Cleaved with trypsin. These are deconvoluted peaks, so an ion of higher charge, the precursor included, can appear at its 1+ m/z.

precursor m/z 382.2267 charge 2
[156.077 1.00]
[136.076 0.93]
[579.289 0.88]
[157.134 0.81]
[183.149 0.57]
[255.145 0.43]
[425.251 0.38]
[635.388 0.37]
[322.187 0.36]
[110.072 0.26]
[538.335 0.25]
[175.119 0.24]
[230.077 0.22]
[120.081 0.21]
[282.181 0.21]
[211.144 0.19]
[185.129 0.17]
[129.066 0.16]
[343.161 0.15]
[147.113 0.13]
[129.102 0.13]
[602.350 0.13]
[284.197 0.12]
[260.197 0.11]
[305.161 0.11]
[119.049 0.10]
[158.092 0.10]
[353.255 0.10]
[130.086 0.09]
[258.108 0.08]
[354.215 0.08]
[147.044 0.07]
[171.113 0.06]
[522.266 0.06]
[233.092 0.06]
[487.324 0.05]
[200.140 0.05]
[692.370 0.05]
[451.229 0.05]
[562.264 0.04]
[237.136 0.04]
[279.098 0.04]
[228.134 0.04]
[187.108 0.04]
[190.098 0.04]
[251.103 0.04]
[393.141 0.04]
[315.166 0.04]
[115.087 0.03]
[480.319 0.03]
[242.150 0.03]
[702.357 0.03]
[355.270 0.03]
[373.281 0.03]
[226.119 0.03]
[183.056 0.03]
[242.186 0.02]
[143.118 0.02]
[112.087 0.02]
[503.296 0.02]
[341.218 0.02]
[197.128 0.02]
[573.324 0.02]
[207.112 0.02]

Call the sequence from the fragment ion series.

Neutral mass 762.439 Da (precursor m/z 382.2267, 2+).

y ladder, starting at 19.018 for water plus a proton, read from the C-terminus:
y1 156.077: +137.059 = H
y2 255.145: +99.068 = V
y3 354.215: +99.070 = V
y4 425.251: +71.036 = A
y5 538.335: +113.084 = L/I
y6 635.388: +97.053 = P
From the end of the y ladder to the whole peptide (MH+): 128.06 = a mass that would fit Q, or A + G

b series, N-terminal end first, starting from the mass of a proton (1.007):
b(n) 129.066: +128.059 = a mass that would fit Q, or A + G
b(n) 226.119: +97.053 = P

Putting the steps together: <128.059>PLAVVH. This is not a full sequence. L stands for leucine or isoleucine, which have the same mass.

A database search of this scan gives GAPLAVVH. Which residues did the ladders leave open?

- GA: calculated 128.059, observed 128.059
Its calculated mass is 762.439 Da, and the precursor gives 762.439.

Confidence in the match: secure, 99%
Fragment assignments: 156.077 y1, 255.145 y2, 425.251 y4, 635.388 y6, 110.072 H immonium, 538.335 y5, 282.181 int. APL, 129.066 b2, 284.197 int. LAV, 354.215 y3, 237.136 y2-H2O, 480.319 int. PLAVV, 226.119 b3